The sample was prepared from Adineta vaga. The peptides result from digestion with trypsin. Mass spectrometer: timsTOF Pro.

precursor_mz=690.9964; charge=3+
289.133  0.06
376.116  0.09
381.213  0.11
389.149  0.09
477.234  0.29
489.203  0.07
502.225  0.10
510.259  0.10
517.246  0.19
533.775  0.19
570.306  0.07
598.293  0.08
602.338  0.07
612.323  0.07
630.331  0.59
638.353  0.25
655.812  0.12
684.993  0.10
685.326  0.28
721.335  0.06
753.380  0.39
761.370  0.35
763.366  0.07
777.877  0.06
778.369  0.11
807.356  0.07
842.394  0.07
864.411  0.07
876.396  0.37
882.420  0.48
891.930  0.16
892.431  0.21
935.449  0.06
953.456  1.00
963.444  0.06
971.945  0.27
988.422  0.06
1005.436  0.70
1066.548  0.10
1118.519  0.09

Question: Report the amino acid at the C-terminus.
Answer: The residue is lysine (K).

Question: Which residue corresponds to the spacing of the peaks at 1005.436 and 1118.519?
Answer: The interval measures 113.083 and matches leucine or isoleucine (L/I), residue mass 113.084.

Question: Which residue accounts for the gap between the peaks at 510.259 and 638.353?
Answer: The two peaks differ by 128.094; this matches lysine (K), residue mass 128.095.

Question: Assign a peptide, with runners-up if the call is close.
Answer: KC(cam)VELMDEIAEDKESFK (prob. 0.99)

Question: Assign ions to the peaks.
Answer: {"289.133": "b2", "376.116": "internal-MDE", "381.213": "y3", "389.149": "internal-C(cam)VE", "477.234": "y8²⁺", "489.203": "internal-ELMD", "510.259": "y4", "517.246": "b4", "533.775": "y9²⁺", "598.293": "y10²⁺", "602.338": "a5", "612.323": "b5-H2O", "630.331": "b5", "638.353": "y5", "655.812": "y11²⁺", "684.993": "precursor-H2O³⁺", "685.326": "precursor-NH3³⁺", "721.335": "y12²⁺", "753.380": "y6", "761.370": "b6", "777.877": "y13²⁺", "842.394": "y14²⁺", "864.411": "y7-H2O", "876.396": "b7", "882.420": "y7", "891.930": "y15²⁺", "892.431": "y15²⁺ isotope", "935.449": "y8-H2O", "953.456": "y8", "963.444": "y16-NH3²⁺", "971.945": "y16²⁺", "988.422": "b8-NH3", "1005.436": "b8", "1066.548": "y9", "1118.519": "b9"}